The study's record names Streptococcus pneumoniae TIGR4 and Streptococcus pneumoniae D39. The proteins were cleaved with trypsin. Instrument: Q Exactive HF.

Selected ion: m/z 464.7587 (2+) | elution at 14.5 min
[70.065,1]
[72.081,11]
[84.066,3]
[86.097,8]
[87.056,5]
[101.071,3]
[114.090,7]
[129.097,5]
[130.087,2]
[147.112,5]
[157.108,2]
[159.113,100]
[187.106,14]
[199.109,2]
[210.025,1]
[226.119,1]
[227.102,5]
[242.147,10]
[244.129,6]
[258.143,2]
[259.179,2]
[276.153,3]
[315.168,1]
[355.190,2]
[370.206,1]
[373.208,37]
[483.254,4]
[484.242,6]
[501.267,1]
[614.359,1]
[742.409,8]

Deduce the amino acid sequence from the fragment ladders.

From precursor m/z 464.7587 and charge 2+, the neutral mass comes to 927.503 Da.

In the y series, reading runs from the C-terminus and begins at water plus a proton (19.018):
y1 147.112: +128.094 = K
y2 276.153: +129.041 = E
y3 373.208: +97.055 = P
y4 501.267: +128.059 = Q
y5 614.359: +113.092 = L/I
y? 742.409: +128.050 = perhaps Q, or A + G (order unknown)
From the last y ion up to MH+: 186.10 = perhaps S + V (order unknown)

b series (read from the N-terminus; start 1.007, a proton):
b? 187.106: +186.099 = perhaps W, or S + V (order unknown)
b? 244.129: +57.023 = G
b? 315.168: +71.039 = A

Combined: (186.099 Da)GALQPEK. These steps give only the mass of each gap. L = Leu or Ile.

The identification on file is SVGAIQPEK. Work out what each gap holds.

- SV: calculated 186.100, observed 186.099
Whole peptide: calculated 927.503 Da, measured 927.503.

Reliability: 0.99
Ions assigned:
imm P: 70.065
imm V: 72.081
imm L/I: 86.097
imm Q: 101.071
y1-17: 130.087
y1: 147.112
a2: 159.113
b2: 187.106
internal-PE-28: 199.109
b3-18: 226.119
internal-PE: 227.102
b3: 244.129
y2-18: 258.143
y2: 276.153
b4: 315.168
internal-GAIQ: 370.206
y3: 373.208
y4-18: 483.254
y4-17: 484.242
y4: 501.267
y5: 614.359
y7: 742.409